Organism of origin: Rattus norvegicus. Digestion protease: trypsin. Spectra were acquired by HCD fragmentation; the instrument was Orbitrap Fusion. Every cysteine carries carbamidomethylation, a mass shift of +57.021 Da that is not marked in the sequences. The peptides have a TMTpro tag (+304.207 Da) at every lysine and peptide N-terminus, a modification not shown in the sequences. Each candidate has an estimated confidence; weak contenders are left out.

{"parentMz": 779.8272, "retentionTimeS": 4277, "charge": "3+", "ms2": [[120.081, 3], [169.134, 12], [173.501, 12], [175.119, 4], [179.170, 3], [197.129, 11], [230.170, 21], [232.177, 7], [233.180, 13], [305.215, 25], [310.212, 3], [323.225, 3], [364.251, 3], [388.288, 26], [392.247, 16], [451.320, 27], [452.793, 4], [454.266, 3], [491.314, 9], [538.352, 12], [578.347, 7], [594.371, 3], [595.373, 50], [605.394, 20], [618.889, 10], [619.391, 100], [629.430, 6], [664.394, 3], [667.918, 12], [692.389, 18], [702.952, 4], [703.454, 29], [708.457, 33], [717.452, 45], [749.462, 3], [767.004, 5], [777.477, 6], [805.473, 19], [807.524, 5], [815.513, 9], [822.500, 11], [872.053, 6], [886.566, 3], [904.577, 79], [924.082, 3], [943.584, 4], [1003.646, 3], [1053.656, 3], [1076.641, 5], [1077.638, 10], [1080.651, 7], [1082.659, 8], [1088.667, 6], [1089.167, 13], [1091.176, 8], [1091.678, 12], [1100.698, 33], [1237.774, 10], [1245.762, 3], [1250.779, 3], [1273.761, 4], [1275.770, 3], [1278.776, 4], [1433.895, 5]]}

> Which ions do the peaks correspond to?
* 451.320 = y1
* 538.352 = y2
* 595.373 = y3
* 708.457 = y4
* 807.524 = y5
* 904.577 = y6
* 452.793 = y6^2+
* 1003.646 = y7
* 1100.698 = y8
* 767.004 = y9^2+
* 924.082 = y12^2+
* 392.247 = b1
* 491.314 = b2
* 578.347 = b3
* 692.389 = b4
* 805.473 = b5
* 1237.774 = b6
* 619.391 = b6^2+
* 667.918 = b7^2+
* 1433.895 = b8
* 717.452 = b8^2+
* 815.513 = b10^2+
* 872.053 = b11^2+
* 886.566 = y6-H2O
* 364.251 = a1
* 664.394 = a4
* 777.477 = a5
* 169.134 = int(PV-CO)
* 197.129 = int(PV)
* 310.212 = int(PVI)
* 454.266 = int(PVIGS)
* 629.430 = int(KPV)
* 305.215 = cleaved tag

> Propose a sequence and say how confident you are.
SVSNLKPVPVIGSK
Match confidence: almost certain
Lower-ranked matches: none found

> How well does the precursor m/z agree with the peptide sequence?
The theoretical value, m/z 779.8277, yields a relative error of -0.7 ppm.

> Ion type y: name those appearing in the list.
y1, y2, y3, y4, y5, y6, y7, y8, y9 and y12.

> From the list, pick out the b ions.
b1, b2, b3, b4, b5, b6, b7, b8, b10 and b11.

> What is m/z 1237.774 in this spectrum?
The peak at m/z 1237.774 is the ion b6, which here means the first 6 residues (SVSNLK), charge 1+.